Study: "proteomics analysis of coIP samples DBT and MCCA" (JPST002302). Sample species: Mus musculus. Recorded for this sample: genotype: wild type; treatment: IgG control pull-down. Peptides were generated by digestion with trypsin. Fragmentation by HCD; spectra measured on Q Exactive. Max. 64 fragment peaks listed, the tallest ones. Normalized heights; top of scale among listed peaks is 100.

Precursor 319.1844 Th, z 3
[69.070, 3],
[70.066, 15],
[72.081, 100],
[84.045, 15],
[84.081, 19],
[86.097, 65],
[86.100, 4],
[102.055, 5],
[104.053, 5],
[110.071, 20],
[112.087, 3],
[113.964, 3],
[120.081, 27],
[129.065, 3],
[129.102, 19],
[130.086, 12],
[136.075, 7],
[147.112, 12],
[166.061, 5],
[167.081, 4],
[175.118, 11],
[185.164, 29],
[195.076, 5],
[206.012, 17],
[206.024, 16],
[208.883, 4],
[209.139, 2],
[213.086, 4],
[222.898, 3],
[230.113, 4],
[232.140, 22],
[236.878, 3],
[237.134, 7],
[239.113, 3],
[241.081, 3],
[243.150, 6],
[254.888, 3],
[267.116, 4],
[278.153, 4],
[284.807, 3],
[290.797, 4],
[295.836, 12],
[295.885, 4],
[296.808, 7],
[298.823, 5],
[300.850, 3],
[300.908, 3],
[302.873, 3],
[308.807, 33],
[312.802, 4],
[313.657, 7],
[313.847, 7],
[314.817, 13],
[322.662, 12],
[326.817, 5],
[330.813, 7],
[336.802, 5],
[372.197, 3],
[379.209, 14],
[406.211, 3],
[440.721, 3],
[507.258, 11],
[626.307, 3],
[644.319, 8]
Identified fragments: 147.112 [y1 +K]; 278.153 [y2 +M]; 406.211 [y3 +Q]; 507.258 [y4 +T]; 644.319 [y5 +H]; 322.662 [y5^2+]; 372.197 [y6^2+ +V]; 129.102 [y1-H2O]; 130.086 [y1-NH3]; 626.307 [y5-H2O]; 313.657 [y5-H2O^2+]; 185.164 [a2]; 209.139 [internal VH-CO]; 230.113 [internal TQ]; 237.134 [internal VH]; 239.113 [internal HT]; 72.081 [immonium V]; 84.045 [immonium Q-NH3]; 84.081 [immonium K-NH3]; 86.097 [immonium L/I]; 104.053 [immonium M]; 110.071 [immonium H]
Sequences that fit:
1. VIVHTQMK: almost certain
Mods: none
Matched intensity: 53%
Cleavages seen: 6 of 7
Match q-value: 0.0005
From protein: Large ribosomal subunit protein uL3-like (Rpl3l, E9PWZ3)
Residues: 162-169
Residues the ladder does not order: V1-I2